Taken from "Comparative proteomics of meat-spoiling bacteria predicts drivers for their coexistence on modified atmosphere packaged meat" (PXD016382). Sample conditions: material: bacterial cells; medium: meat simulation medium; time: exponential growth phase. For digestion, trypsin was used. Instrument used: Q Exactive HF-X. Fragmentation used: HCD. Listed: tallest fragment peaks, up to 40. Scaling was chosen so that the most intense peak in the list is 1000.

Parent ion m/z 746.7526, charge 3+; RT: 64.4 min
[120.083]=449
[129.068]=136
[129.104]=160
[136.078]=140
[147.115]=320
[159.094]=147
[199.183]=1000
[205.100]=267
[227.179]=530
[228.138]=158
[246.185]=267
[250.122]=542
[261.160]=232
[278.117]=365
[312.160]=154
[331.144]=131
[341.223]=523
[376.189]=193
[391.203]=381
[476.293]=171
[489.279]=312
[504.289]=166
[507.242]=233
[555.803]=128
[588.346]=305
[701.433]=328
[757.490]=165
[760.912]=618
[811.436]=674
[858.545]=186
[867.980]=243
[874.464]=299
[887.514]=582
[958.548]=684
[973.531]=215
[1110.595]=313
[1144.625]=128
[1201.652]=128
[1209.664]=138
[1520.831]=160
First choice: LLNYITPDVVHVMMN(-nh3)GIVVK
Estimated probability: 65%
Neutral mass: 2237.236 Da
Peak labels:
y1-H2O: 129.104
imm Y: 136.078
y1: 147.115
a2: 199.183
b2: 227.179
internal LN: 228.138
y2: 246.185
internal NY-CO: 250.122
internal NY: 278.117
internal PDV: 312.160
b3: 341.223
internal LNY: 391.203
a4: 476.293
b4: 504.289
y10^2: 555.803
y14^2: 760.912
y15^2: 811.436
y16^2: 867.980
y8: 874.464
y9: 973.531
y10: 1110.595
y11: 1209.664
y14: 1520.831